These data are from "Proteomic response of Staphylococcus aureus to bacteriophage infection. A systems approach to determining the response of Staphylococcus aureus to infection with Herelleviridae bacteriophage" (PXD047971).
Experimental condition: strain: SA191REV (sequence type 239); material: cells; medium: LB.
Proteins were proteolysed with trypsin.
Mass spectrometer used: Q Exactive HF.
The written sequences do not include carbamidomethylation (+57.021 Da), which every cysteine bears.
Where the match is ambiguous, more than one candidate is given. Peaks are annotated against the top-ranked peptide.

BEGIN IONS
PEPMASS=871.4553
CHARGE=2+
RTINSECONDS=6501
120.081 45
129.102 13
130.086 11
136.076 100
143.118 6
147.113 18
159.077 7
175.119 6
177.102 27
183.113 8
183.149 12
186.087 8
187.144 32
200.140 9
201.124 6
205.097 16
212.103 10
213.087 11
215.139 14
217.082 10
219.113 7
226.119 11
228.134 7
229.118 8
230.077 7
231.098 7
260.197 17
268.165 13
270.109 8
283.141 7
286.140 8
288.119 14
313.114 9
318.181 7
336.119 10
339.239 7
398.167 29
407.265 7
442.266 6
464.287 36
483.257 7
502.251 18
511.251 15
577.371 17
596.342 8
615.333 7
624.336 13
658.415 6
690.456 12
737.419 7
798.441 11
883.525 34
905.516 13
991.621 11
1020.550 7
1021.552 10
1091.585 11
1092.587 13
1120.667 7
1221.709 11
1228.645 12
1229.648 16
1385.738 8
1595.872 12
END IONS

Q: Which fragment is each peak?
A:
147.11,y1
260.20,y2
407.27,y3
464.29,y4
577.37,y5
690.46,y6
991.62,y9
1120.67,y10
1221.71,y11
336.12,b3
129.10,y1-18
130.09,y1-17
318.18,internal IGF
120.08,immonium F
136.08,immonium Y

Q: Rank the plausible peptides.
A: DGYGQTESTLLIGFLK - very strong

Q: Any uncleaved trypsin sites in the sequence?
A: Zero missed sites.

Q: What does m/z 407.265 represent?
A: You are looking at y3 at m/z 407.265, which corresponds to the last 3 residues (FLK), charge 1+.

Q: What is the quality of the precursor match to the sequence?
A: From the calculated m/z, 871.4540, an error of +1.5 ppm follows.